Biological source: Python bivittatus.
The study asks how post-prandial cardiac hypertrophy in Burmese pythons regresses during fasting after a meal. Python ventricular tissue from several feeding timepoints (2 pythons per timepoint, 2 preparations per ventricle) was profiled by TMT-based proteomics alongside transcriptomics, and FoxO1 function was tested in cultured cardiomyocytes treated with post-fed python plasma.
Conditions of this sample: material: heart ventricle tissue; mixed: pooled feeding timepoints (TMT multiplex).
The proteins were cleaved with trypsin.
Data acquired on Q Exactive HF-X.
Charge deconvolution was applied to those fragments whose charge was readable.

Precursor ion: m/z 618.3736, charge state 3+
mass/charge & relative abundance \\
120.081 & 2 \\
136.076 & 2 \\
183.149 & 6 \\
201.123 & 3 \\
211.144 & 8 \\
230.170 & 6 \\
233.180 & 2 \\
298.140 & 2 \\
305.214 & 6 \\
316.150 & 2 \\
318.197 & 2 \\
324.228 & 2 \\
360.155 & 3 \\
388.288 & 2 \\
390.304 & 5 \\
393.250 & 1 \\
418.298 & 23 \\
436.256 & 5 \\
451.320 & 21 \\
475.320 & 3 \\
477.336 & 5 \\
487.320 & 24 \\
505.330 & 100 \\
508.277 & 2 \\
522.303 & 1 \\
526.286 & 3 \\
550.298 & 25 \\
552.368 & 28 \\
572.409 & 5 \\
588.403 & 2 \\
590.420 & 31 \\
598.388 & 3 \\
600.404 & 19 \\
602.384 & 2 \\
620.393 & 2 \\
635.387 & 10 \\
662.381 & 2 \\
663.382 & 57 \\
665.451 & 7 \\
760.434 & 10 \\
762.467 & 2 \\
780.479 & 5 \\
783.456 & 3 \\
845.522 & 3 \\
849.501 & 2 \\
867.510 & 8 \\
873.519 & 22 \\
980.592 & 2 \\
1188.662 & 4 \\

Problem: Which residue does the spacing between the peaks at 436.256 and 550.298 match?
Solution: The step is 114.042; asparagine (N) has residue mass 114.043 and matches it.

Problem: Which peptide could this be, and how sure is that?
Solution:
  (tmtpro)-MNIPLLSDLTK(tmtpro)	99%

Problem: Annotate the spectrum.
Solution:
ion	m/z
b3	663.382
y2	552.368
b2	550.298
b5	873.519
y1	451.320
b4	760.434
a3	635.387
y5	867.510
internal IP	211.144
y3	665.451
internal IP-CO	183.149
cleaved tag	305.214
b1	436.256
y4	780.479
b8	1188.662
internal PLLSD	526.286
a5	845.522
internal LS	201.123
y3-H2O 2+	324.228
y5-H2O	849.501
y6	980.592
internal LSD	316.150
internal LSD-H2O	298.140
y4-H2O	762.467
a2	522.303

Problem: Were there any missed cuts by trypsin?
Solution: Zero.